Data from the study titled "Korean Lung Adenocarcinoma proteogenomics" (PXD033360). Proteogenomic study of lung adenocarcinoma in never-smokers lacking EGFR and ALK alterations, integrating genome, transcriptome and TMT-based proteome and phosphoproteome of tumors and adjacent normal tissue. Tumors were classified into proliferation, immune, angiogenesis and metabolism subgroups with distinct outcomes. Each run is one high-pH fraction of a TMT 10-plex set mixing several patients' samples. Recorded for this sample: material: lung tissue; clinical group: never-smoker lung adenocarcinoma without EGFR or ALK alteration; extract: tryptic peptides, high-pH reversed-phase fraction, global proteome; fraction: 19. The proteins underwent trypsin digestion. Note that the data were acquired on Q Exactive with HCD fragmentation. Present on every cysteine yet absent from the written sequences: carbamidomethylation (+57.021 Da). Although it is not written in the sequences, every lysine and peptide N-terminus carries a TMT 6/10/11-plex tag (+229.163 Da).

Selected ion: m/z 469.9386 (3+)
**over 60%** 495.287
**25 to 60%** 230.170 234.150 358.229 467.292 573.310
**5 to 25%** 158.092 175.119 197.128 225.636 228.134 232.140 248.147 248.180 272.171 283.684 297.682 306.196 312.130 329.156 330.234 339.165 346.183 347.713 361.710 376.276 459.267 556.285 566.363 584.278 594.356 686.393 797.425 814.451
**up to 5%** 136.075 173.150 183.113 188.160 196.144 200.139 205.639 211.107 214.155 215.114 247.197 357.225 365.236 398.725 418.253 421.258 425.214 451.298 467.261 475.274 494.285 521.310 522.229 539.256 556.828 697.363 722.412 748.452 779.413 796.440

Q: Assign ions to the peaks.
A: y1-NH3 (158.092); y1 (175.119); int VQ-CO (200.139); y2-NH3 (215.114); int VQ (228.134); intact tag (230.170); y2 (232.140); b2 2+ (248.147); b3 2+ (297.682); y3-NH3 (329.156); a1 (330.234); y3 (346.183); b1 (358.229); b4 2+ (361.710); b5 2+ (418.253); y4 (459.267); a2 (467.292); b6 2+ (475.274); b2 (495.287); y5-NH3 (556.285); a3 (566.363); y5 (573.310); b3 (594.356); y6 (686.393); b4 (722.412); y7-NH3 (797.425); y7 (814.451)

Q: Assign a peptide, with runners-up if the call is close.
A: QHVQINLNGR
Certainty: secure, 99%

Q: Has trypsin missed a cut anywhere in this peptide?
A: No missed sites.

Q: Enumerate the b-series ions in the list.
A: b1, b2, b3, b4, b5 and b6.

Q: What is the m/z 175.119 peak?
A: What appears at m/z 175.119 is y1, namely the last residue (R), charge 1+.